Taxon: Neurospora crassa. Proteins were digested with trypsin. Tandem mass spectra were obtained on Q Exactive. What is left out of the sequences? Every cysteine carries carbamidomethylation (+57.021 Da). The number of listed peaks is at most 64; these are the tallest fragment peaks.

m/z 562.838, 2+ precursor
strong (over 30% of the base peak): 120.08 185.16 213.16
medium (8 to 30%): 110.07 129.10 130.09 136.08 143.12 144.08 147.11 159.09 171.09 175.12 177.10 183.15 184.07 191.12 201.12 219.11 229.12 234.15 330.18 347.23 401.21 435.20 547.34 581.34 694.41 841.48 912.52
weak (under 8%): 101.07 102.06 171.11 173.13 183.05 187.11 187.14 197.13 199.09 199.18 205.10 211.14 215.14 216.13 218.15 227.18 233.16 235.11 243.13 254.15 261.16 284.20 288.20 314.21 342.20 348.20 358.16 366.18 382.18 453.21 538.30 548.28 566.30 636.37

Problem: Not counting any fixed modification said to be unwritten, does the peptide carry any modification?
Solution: No, there is none to report.

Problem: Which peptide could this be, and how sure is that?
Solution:
* IVAFFSLLSK (confidence 99%)

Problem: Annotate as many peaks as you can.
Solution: 120.08 (imm F), 129.10 (y1-H2O), 130.09 (y1-NH3), 143.12 (VA-CO internal), 147.11 (y1), 171.11 (VA internal), 173.13 (SL-CO internal), 185.16 (a2), 191.12 (AF-CO internal), 199.18 (LL-CO internal), 201.12 (SL internal), 213.16 (b2), 216.13 (y2-H2O), 219.11 (AF internal), 227.18 (LL internal), 234.15 (y2), 235.11 (FS internal), 284.20 (b3), 314.21 (SLL internal), 330.18 (FSL-H2O internal), 347.23 (y3), 348.20 (FSL internal), 366.18 (AFF internal), 382.18 (FFS internal), 453.21 (AFFS internal), 547.34 (y5), 694.41 (y6), 841.48 (y7), 912.52 (y8)

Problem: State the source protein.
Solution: LIM and Rho-GAP domain-containing protein (amyc, Q7SH40), residues 370 to 379.

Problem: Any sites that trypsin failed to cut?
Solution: Zero missed sites.

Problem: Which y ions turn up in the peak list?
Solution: y1, y2, y3, y5, y6, y7 and y8.

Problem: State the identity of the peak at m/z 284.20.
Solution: The peak at m/z 284.20 belongs to b3, i.e. the first 3 residues (IVA), charge 1+.